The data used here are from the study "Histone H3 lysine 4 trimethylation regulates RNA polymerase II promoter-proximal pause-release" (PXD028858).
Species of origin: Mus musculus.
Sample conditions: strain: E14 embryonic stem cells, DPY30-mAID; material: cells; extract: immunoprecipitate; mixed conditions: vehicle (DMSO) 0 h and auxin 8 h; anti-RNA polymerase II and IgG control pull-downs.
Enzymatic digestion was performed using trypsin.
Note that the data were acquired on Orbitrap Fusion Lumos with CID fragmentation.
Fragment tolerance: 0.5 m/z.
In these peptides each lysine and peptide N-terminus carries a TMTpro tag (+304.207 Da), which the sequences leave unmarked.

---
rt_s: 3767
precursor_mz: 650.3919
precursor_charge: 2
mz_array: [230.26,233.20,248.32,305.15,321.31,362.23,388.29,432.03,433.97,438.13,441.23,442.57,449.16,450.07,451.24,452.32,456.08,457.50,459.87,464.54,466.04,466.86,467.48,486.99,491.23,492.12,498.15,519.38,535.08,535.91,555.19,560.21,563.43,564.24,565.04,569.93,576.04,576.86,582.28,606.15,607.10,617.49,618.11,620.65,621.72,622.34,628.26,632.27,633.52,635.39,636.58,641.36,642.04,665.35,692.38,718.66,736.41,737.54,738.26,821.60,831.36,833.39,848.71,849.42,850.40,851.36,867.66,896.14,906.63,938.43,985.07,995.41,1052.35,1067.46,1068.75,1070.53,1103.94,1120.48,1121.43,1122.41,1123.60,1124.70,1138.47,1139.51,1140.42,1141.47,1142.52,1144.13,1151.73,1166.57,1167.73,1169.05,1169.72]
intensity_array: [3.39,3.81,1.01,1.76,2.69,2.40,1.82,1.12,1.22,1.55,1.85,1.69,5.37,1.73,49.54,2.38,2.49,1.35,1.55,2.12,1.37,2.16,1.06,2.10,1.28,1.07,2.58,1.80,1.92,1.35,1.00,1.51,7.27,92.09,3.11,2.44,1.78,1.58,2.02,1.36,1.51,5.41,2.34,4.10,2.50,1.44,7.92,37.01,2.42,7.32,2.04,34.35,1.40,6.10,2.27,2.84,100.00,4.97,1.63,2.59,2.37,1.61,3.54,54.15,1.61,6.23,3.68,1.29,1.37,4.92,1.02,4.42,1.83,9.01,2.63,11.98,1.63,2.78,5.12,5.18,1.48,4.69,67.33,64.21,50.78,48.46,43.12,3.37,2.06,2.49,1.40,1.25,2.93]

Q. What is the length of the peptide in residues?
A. A total of 7 residues.

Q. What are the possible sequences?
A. GSDTAIK
Probability correct: 95%

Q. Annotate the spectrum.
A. {"b(1)": 362.23, "b(2)": 449.16, "b(2) iso1": 450.07, "y(1)": 451.24, "y(1) iso1": 452.32, "b(3) or y(2)": 564.24, "y(3)": 635.39, "y(3) iso1": 636.58, "prec-H2O(2+)": 641.36, "b(4)": 665.35, "y(4)": 736.41, "y(4) iso1": 737.54, "b(6)-H2O": 831.36, "b(6)": 849.42, "b(6) iso1": 850.40, "y(5)": 851.36, "y(6)": 938.43}

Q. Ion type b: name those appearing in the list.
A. b1, b2, b4 and b6.

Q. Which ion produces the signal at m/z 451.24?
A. The identity of the m/z 451.24 peak is y(1): the last residue (K), charge 1+.

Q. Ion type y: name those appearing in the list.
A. y1, y3, y4, y5 and y6.